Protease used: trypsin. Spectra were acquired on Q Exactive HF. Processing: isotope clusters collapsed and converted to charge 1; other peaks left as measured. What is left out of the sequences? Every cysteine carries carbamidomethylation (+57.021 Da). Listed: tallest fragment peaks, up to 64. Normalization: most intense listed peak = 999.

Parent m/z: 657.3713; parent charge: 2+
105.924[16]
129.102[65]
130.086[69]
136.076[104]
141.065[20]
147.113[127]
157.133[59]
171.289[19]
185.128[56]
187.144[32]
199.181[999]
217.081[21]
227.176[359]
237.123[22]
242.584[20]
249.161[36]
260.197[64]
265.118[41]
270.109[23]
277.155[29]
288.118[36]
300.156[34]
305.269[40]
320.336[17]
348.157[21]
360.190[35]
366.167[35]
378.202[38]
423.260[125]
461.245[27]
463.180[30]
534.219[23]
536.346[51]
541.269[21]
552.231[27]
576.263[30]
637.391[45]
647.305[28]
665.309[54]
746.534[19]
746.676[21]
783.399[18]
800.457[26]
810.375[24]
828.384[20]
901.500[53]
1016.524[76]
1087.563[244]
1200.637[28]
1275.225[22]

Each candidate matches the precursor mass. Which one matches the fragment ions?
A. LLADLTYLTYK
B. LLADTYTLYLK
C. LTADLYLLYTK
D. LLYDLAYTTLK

B, peptide LLADTYTLYLK. For the b and y ions, the match counts are 6 for A, 11 for B, 4 for C and 5 for D.

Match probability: 0.99
What each peak is: y1 = 147.113 | y2 = 260.197 | y3 = 423.260 | y4 = 536.346 | y5 = 637.391 | y6 = 800.457 | y7 = 901.500 | y8 = 1016.524 | y9 = 1087.563 | y10 = 1200.637 | b2 = 227.176 | y1-H2O = 129.102 | y1-NH3 = 130.086 | a2 = 199.181 | internal LA-CO = 157.133 | internal LA = 185.128 | internal DT = 217.081 | internal TY-CO = 237.123 | internal LY-CO = 249.161 | internal TY = 265.118 | internal ADT-H2O = 270.109 | internal LY = 277.155 | internal ADT = 288.118 | internal LAD = 300.156 | internal TYT-H2O = 348.157 | internal YTL-H2O = 360.190 | internal TYT = 366.167 | internal YTL = 378.202 | internal YTLY = 541.269 | immonium Y = 136.076